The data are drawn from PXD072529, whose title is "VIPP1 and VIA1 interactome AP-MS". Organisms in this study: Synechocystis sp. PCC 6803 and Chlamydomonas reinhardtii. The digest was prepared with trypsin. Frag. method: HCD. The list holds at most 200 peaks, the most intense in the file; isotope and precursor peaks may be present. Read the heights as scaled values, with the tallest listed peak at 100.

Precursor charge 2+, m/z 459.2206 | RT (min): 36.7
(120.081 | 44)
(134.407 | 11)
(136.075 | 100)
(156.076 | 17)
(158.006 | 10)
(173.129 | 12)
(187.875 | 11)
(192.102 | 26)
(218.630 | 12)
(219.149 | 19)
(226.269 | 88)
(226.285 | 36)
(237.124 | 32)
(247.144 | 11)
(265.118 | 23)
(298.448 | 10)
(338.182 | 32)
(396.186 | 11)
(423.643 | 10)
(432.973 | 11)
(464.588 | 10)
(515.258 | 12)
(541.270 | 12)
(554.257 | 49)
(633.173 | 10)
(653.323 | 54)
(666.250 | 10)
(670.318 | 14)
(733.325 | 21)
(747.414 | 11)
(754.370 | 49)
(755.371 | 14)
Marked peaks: y(2) +YR = 338.182, y(4) +SE = 554.257, y(5) +V = 653.323, y(6) +T = 754.370, b(2) +YT = 265.118, a(2) = 237.124, imm(Y) = 136.075, y(6) isotope = 755.371
Top hit: YTVSEYR (secure, 99%)
PTMs: none; Calculated monoisotopic mass: 916.4290 Da; Precursor error: -2.6 ppm; Matched intensity: 45%; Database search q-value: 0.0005